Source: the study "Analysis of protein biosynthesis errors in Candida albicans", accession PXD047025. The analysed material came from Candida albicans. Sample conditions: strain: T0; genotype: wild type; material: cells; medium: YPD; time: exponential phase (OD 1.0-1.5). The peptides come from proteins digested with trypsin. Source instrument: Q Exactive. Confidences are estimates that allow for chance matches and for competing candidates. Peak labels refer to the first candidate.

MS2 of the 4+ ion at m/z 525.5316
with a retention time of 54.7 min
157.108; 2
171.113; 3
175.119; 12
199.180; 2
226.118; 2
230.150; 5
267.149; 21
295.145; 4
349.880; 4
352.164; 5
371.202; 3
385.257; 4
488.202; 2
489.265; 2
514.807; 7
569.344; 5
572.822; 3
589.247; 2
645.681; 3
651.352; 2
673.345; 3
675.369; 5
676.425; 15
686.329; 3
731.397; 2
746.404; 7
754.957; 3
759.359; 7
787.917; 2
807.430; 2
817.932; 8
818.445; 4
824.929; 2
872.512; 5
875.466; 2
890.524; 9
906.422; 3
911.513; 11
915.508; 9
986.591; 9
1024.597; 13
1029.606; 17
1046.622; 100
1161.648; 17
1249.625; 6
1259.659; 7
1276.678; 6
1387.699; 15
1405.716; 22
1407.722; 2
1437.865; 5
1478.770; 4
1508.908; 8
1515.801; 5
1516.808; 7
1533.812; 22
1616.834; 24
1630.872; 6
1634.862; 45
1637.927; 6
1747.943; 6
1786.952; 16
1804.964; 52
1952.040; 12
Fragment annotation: 157.108 = y1-18, 171.113 = internal GL, 175.119 = y1, 230.150 = internal TK, 267.149 = a2, 295.145 = b2, 352.164 = b3, 371.202 = internal DVR, 488.202 = internal KEDD, 514.807 = y8-18^2+, 651.352 = y16^3+, 676.425 = y5, 817.932 = y13^2+, 1046.622 = y8, 1161.648 = y9, 1259.659 = y10-17, 1276.678 = y10, 1387.699 = y11-18, 1405.716 = y11, 1515.801 = y12-18, 1516.808 = y12-18 iso1, 1533.812 = y12, 1634.862 = y13, 1747.943 = y14, 1786.952 = y15-18, 1804.964 = y15, 1952.040 = y16
Ranked matches:
#1 FFGLTKEDDVRDFVVRR | 99%
Formula: C95H147N27O27 | Calculated monoisotopic mass: 2098.0960 Da | Matched intensity: 67% | Bond coverage: 11 of 16 | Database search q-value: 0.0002